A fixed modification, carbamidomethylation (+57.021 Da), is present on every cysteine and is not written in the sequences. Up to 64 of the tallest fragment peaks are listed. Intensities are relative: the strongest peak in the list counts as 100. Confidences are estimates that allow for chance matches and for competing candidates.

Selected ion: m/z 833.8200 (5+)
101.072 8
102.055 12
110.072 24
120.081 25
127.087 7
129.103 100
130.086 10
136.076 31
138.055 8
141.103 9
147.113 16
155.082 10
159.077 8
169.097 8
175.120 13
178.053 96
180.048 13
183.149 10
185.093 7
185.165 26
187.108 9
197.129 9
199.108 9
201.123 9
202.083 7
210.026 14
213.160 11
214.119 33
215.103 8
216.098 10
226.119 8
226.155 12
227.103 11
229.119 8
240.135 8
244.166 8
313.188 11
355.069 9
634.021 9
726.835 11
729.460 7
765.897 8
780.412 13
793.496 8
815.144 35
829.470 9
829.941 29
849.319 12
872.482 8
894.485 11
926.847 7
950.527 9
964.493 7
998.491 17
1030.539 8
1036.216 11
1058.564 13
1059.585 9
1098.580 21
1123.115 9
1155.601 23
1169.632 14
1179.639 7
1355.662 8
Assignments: [(147.113, "y1"), (729.460, "y6"), (780.412, "y13^2"), (829.941, "y14^2"), (950.527, "y16^2"), (634.021, "y16^3"), (1058.564, "y18^2"), (1036.216, "y26^3"), (202.083, "b3"), (849.319, "b9"), (129.103, "y1-H2O"), (130.086, "y1-NH3"), (102.055, "imm. E"), (136.076, "imm. Y")]
Interpretation: GGSDDSSKDPIDVN[+0.9840]YEKLKTDIKVVDRDSEEAEIIRK
Probability correct: 0.80
Could also be: GGSDDSSKDPIDVNYEKLKTDIKVVDRDSEEAEIIRK isolated at M+1, 0.05
Source protein: Poly [ADP-ribose] polymerase 1 (PARP1, P09874) | Position in protein: 780-816 | Species: Homo sapiens

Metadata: Taxon: Homo sapiens. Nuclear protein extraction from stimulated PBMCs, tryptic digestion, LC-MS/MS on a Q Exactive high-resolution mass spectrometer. Conditions of this sample: material: peripheral blood mononuclear cells; treatment: inflammatory stimulation; extract: nuclear proteins; method: Q Exactive LC-MS/MS. Proteolytic enzyme: trypsin. MS/MS fragmentation: HCD.